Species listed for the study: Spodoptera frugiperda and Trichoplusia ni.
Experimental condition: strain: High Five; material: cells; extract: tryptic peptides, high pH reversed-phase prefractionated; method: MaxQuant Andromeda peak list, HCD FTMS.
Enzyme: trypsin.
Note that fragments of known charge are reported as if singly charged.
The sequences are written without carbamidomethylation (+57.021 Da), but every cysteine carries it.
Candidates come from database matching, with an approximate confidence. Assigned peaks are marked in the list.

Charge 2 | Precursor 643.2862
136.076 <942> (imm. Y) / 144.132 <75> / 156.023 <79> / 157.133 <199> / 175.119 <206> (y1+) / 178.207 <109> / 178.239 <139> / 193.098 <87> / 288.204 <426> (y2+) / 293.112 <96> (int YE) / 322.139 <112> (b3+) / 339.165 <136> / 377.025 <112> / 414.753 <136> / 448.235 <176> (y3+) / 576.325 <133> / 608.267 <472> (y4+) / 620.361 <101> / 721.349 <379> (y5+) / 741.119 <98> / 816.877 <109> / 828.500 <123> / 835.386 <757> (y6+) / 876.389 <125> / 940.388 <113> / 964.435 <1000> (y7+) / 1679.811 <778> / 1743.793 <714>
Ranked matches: {"TGYENLCCLR": "99%"}
PTMs: only the fixed ones; Molecular formula: C52H84N16O18S2; Theoretical neutral mass: 1284.5591 Da; Cleavages seen: 7 of 9; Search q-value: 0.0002; Protein's organism: Spodoptera frugiperda